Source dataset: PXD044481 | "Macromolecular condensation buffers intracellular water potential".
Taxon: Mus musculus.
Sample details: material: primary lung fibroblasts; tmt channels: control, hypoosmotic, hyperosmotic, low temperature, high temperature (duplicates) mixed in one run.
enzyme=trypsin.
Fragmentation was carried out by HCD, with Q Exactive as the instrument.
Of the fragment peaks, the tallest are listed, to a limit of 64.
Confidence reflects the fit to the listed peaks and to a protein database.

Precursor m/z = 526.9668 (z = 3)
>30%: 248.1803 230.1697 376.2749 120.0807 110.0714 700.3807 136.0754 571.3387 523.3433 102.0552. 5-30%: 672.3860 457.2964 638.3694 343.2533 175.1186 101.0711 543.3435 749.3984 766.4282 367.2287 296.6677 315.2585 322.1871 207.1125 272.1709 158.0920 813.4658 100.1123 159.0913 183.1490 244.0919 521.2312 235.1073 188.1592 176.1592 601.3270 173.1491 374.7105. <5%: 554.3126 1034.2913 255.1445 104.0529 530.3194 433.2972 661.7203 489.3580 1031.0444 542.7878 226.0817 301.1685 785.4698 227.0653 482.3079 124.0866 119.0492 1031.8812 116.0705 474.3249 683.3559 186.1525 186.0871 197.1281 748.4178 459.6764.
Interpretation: [TMT6plex]-INNELQDFK[TMT6plex]
Chance of being right: 99%
Calculated mass: 1577.8819 Da
Precursor mass error: -2.1 ppm
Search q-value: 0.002
Source protein: Slit homolog 3 protein (Slit3, Q9WVB4)
Species: Mus musculus
Measured neutral mass: 1577.879 Da
Order taken from the database: none
Assignments: 376.2749 is y1 | 523.3433 is y2 | 638.3694 is y3 | 766.4282 is y4 | 343.2533 is b1 | 457.2964 is b2 | 571.3387 is b3 | 700.3807 is b4 | 813.4658 is b5 | 748.4178 is y4-H2O | 749.3984 is y4-NH3 | 374.7105 is y4-H2O 2+ | 554.3126 is b3-NH3 | 683.3559 is b4-NH3 | 315.2585 is a1 | 543.3435 is a3 | 672.3860 is a4 | 785.4698 is a5 | 101.0711 is Imm-Q | 102.0552 is Imm-E | 120.0807 is Imm-F | 230.1697 is cleaved tag